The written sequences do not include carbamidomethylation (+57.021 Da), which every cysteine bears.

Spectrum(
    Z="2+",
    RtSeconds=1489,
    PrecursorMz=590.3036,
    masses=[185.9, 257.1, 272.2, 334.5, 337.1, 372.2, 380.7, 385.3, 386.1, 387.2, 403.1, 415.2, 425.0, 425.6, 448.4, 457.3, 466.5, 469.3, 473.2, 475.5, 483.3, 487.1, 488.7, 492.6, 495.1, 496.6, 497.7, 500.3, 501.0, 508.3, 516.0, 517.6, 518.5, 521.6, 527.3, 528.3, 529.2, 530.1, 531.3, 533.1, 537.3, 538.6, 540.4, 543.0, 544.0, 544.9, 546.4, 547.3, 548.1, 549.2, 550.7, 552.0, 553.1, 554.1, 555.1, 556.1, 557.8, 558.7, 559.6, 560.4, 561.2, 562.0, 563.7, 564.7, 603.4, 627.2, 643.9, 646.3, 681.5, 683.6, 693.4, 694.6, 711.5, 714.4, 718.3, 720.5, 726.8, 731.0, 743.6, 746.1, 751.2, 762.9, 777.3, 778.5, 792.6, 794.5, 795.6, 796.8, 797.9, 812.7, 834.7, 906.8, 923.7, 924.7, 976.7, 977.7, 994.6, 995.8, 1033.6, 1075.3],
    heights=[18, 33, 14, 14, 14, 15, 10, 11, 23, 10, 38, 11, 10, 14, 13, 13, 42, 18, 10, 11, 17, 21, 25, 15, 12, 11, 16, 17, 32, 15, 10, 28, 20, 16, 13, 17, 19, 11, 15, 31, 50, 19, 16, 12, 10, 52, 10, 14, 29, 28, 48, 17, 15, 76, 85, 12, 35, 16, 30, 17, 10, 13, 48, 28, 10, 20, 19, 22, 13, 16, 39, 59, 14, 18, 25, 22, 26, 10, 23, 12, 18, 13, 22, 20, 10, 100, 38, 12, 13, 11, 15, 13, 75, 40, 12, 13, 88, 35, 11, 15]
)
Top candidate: NAAETVQYGVK
How sure: almost certain
Could also be: none close
Mods: none; Calculated monoisotopic mass: 1178.5932 Da; Error: -0.4 ppm; Cleavages seen: 6 of 10; Taxon: Gallus gallus; Precursor neutral mass: 1178.593 Da; Residues the ladder does not order: N1-A2, V6-Q7, Y8-V10
Assignments: b3 257.1, b4 386.1, y4-H2O 448.4, y4 466.5, b5-H2O 469.3, b5 487.1, y6 693.4, b7 714.4, y7 794.5, y7 13C 795.6, y8 923.7, y8 13C 924.7, y9 994.6, y9 13C 995.8, b10 1033.6

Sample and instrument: The sample was obtained from Gallus gallus. Experimental condition: strain: Lohmann Tradition laying hens; material: egg vitelline membrane; time: 0 days (freshly laid); treatment: none (freshly laid). The peptides come from proteins digested with trypsin. The mass spectrometer used for acquisition was LTQ Orbitrap Velos. Low-resolution MS/MS; allow 0.5 m/z on fragment masses.